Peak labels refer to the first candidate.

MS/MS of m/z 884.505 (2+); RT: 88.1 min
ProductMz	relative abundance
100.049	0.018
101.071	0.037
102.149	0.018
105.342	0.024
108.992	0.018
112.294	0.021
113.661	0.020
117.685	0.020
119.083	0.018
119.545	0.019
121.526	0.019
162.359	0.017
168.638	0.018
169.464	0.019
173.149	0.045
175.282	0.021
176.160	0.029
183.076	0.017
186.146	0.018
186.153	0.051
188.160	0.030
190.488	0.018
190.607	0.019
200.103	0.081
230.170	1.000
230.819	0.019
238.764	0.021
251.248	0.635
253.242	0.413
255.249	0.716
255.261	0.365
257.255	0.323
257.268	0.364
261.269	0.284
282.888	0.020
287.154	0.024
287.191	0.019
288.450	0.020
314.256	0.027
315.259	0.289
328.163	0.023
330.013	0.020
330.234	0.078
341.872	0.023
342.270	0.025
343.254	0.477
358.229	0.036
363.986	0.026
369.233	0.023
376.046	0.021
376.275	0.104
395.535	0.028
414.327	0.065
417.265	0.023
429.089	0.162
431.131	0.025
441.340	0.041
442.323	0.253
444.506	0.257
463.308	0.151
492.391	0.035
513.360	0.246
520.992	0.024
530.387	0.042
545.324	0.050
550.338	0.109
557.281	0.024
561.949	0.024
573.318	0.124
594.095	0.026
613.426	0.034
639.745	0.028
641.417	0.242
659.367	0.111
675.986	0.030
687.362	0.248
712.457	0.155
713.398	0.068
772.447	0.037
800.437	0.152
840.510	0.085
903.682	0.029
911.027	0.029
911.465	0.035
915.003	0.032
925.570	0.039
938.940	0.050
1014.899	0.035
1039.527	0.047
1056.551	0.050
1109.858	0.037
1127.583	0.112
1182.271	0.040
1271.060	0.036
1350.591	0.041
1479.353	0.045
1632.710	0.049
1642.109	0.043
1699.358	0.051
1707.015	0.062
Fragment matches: 230.17: tag ion, 343.25: b1, 315.26: a1, 442.32: b2, 513.36: b3, 641.42: b4, 712.46: b5, 800.44: y5, 463.31: y2, 1127.58: y8, 550.34: y3, 376.28: y1, 840.51: b6, 713.40: y4, 414.33: a2, 1056.55: y7, 1039.53: y7-NH3, 101.07: Q immonium, 911.47: y6-NH3, 613.43: a4, 328.16: int(QAQ)
Leading candidate: (tmt)-LVAQAQQSYSSK(tmt) 99%
Chemical formula: C72[13C]8H132N18[15N]2O24
Monoisotopic mass: 1766.9932 Da
Explained intensity: 38%
Species: Cyprinodon variegatus
Measured neutral mass: 1766.995 Da
Stretches of unproven order: none

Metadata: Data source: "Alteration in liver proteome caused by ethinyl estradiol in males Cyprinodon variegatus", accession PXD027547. Sampled organism(s): Cyprinodon variegatus. Sample details: run type: fraction series; material: liver; sex: male; TMT mix: 5 ethinyl estradiol 100 ng/L pools and 5 solvent control (DMSO) pools; time: 7 days exposure. Proteins were proteolysed with trypsin. Instrument = LTQ Orbitrap Elite.